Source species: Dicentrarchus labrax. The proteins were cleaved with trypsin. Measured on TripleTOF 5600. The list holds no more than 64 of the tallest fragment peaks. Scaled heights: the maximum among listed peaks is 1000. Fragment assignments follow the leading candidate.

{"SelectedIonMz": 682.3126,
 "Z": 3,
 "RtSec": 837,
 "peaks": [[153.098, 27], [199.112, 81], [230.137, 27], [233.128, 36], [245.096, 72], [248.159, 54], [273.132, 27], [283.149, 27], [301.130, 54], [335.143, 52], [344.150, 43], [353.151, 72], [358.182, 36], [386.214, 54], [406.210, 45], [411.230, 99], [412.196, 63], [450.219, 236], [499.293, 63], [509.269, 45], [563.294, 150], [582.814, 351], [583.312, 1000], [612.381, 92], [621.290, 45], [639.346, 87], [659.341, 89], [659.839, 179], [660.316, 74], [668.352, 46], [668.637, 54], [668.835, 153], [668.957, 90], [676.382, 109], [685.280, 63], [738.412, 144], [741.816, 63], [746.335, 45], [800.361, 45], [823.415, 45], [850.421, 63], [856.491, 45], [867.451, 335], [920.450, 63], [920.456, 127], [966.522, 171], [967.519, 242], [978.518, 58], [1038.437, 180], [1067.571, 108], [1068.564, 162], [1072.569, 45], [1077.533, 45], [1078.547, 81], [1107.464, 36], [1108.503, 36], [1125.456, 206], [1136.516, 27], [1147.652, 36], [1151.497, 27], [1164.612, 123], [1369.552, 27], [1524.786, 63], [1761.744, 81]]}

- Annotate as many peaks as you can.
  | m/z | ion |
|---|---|
| 358.182 | int(PM(ox)I) |
| 386.214 | y4-CH4SO |
| 450.219 | y4 |
| 563.294 | y5 |
| 612.381 | y6-CH4SO |
| 676.382 | y6 |
| 685.280 | b11^2 |
| 741.816 | b12^2 |
| 746.335 | b6 |
| 800.361 | y13^2 |
| 823.415 | y7 |
| 920.456 | y8 |
| 1038.437 | b8 |
| 1107.464 | b9-H2O |
| 1125.456 | b9 |
| 1369.552 | b11 |

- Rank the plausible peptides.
  GPQYYHYESPM(ox)ILAM(ox)GR
How sure: 99%

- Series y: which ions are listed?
  y4, y5, y6, y7, y8 and y13.

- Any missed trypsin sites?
  Zero.

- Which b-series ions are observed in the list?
  b6, b8, b9, b11 and b12.